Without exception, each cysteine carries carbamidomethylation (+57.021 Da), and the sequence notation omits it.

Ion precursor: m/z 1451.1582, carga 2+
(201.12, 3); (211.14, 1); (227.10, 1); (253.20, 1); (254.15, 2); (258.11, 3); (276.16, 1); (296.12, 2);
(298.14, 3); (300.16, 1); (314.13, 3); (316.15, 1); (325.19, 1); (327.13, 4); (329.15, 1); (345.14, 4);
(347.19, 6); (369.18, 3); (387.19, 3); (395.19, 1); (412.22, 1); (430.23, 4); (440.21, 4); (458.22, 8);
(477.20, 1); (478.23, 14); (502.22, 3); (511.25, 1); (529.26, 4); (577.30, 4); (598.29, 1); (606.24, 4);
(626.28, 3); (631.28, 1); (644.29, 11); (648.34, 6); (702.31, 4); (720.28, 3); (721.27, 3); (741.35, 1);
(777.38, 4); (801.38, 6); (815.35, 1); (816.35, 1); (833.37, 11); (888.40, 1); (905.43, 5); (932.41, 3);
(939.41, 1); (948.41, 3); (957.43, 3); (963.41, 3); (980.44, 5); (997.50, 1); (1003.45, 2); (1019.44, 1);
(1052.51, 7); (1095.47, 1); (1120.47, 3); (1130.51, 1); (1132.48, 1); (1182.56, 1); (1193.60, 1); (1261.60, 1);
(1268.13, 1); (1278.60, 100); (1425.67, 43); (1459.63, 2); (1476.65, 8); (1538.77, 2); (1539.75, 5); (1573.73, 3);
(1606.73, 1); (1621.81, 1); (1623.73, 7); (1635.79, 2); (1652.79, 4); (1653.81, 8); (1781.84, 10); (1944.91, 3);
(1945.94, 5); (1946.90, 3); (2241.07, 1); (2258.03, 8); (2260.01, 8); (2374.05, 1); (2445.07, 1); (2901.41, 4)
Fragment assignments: y2 +EK = 276.16; y3 +A = 347.19; y4 +M = 478.23; y5 +V = 577.30; y6 +A = 648.34; y7 +E = 777.38; y8 +Q = 905.43; y9 +F = 1052.51; y11 +PE = 1278.60; y12 +F = 1425.67; y13 +L = 1538.77; y14 +N = 1652.79; y15 +E = 1781.84; y16 +Y = 1944.91; y19 +PSE = 2258.03; b3 +AAD = 258.11; b4 +S = 345.14; b5 +L = 458.22; b6 +A = 529.26; b7 +D = 644.29; b11 = 1120.47; b14 +ENL = 1476.65; b15 +F = 1623.73; y8-NH3 = 888.40; b4-H2O = 327.13; b5-H2O = 440.21; b6-H2O = 511.25; b7-H2O = 626.28; b10-H2O = 939.41; b14-NH3 = 1459.63; a5 = 430.23; internal-SL = 201.12; internal-PE = 227.10; internal-PSE-H2O = 296.12; internal-DSL-H2O = 298.14; internal-LAD = 300.16; internal-PSE = 314.13; internal-DSL = 316.15; internal-QEA = 329.15; internal-ADSL = 387.19; internal-PSEY = 477.20; internal-PSEYE = 606.24; internal-PEFQEA = 702.31; internal-PSEYEN = 720.28
Proposed sequence: AADSLADPSEYENLFPEFQEAVMAEK
Match probability: 0.99
Modified residues: none | Mass error: -1.5 ppm | Intensity explained: 73% | Bond coverage: 19 of 25 | Protein: Coatomer subunit beta' (NEMVEDRAFT_v1g239070, A7RL77) | Position in protein: 783-808 | Species: Nematostella vectensis | Residues the ladder does not order: A1-D3, P8-E10, P16-E17, E25-K26

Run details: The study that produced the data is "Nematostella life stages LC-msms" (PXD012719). Species sampled: Nematostella vectensis. Cleavage enzyme: trypsin. Mass spectrometer used: Q Exactive. Multiply charged fragments may be listed at their singly charged m/z, since the data were charge-deconvoluted.